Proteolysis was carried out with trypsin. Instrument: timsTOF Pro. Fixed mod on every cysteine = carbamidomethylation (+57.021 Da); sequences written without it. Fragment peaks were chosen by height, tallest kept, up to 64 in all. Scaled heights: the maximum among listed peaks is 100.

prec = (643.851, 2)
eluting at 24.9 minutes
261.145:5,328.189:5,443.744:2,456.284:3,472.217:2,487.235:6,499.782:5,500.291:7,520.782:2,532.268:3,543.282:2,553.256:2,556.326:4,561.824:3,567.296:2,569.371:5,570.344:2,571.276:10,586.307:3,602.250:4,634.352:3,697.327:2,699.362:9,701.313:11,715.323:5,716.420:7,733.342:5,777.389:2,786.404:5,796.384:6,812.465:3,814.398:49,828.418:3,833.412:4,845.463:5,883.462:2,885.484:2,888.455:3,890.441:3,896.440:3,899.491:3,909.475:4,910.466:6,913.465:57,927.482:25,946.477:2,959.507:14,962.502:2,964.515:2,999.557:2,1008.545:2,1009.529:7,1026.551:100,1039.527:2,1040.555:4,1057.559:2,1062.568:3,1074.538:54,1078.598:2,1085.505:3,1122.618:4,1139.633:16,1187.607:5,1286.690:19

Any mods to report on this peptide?
None.

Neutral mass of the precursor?
1285.687 Da, where the mass equals 2 times (m/z − 1.00728).

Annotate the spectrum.
261.145: y2, 328.189: b3, 456.284: KDVL internal, 543.282: a5, 571.276: b5, 699.362: b6, 716.420: y6, 786.404: a7, 796.384: b7-H2O, 814.398: b7, 845.463: y7, 896.440: b8-NH3, 913.465: b8, 959.507: y8, 1008.545: b9-H2O, 1009.529: b9-NH3, 1026.551: b9, 1074.538: y9, 1122.618: b10-NH3, 1139.633: b10, 1187.607: y10, 1286.690: precursor

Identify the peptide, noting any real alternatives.
VIDNEKDVLLE
Probability: 99%
Competing matches: none in contention

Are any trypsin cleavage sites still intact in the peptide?
The count is 1, after K6.

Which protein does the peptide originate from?
Protein disulfide-isomerase (L914_20167, W2MA48), residues 390 to 400; it is shared, with other genes numbering 3.

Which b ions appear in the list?
b3, b5, b6, b7, b8, b9 and b10.

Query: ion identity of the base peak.
The peak at m/z 1026.551 is b9: the first 9 residues (VIDNEKDVL), charge 1+.